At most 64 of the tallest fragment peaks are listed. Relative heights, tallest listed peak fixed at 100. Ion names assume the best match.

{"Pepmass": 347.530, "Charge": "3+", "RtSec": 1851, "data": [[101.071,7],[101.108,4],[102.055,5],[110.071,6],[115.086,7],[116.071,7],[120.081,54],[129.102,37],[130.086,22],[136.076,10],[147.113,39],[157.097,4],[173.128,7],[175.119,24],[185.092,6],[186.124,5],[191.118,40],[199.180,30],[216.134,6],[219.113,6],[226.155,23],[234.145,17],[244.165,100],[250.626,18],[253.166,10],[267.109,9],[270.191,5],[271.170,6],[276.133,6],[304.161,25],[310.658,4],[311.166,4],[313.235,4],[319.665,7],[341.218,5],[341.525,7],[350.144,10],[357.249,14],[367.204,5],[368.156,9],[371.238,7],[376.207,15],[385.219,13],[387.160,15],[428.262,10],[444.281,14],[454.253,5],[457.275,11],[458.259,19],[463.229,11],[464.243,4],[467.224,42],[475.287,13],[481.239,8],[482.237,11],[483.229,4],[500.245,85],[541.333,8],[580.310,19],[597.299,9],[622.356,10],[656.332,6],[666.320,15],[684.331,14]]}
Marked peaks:
244.165,y2
500.245,b4
147.113,y1
129.102,y1-H2O
226.155,y2-H2O
130.086,y1-NH3
250.626,b4^2
387.160,RDD internal
666.320,b6-H2O
444.281,y4
357.249,y3
684.331,b6
385.219,b3
482.237,b4-H2O
253.166,b2-NH3
597.299,b5
541.333,y5
341.525,parent-H2O^3
185.092,PS internal
271.170,y5^2
656.332,a6
270.191,b2
101.108,K immonium
157.097,PS-CO internal
464.243,y8^2
Assignment: LRDDPSLPK
Conf.: 99%
PTMs: none
Chemical formula: C45H77N13O15
Cleavages seen: 8 of 8
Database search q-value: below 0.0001
Protein match: Galactosyl transferase GMA12/MNN10 family protein (AXG93_4079s1060, A0A176VTF4)
Location: 384-392
Taxon: Marchantia polymorpha
Measured neutral mass: 1039.568 Da
Residues the ladder does not order: none

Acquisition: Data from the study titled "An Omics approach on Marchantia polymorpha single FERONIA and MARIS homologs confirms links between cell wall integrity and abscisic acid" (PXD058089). The origin of the sample is Marchantia polymorpha. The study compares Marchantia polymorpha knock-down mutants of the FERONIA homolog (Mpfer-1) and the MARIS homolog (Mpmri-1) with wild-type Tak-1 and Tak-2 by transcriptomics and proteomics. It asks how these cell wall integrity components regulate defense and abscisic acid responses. Recorded for this sample: run type: fraction series; material: thallus with rhizoids; pooled conditions: Tak-1, Tak-2, Mpfer-1, Mpmri-1; extract: strong cation exchange fractionation; fraction: SCX fraction 8. The digestion used trypsin. Fragment spectra were generated by HCD and measured on Q Exactive Plus.